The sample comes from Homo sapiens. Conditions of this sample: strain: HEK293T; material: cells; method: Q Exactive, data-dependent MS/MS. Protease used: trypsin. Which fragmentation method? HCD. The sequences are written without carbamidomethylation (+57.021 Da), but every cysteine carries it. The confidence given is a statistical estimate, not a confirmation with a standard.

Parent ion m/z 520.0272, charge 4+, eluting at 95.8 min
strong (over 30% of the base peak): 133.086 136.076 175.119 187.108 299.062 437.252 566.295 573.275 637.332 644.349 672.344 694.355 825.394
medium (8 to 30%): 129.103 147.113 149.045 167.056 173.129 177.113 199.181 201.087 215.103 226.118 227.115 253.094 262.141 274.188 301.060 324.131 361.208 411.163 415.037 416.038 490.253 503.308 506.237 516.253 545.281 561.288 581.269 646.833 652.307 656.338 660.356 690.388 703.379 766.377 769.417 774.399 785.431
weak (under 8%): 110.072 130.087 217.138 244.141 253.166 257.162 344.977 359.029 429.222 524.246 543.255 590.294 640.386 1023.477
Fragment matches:
573.275 → b6
672.344 → b7
437.252 → y3
175.119 → y1
644.349 → a7
637.332 → y5
566.295 → y4
136.076 → imm Y
274.188 → y2
545.281 → a6
516.253 → b5
703.379 → y11^2+
227.115 → b2-17
201.087 → internal-EA
785.431 → b8
766.377 → y6
646.833 → y10^2+
257.162 → y2-17
543.255 → internal-RQEE
429.222 → b4
1023.477 → y8
244.141 → b2
590.294 → y9^2+
Proposed sequence: SRQGSGVILRQEEAEYVR (prob. 0.99)
Formula: C87H145N29O30; Precursor mass error: +4.1 ppm; Protein: Adapter molecule crk (CRK, P46108); Protein's organism: Homo sapiens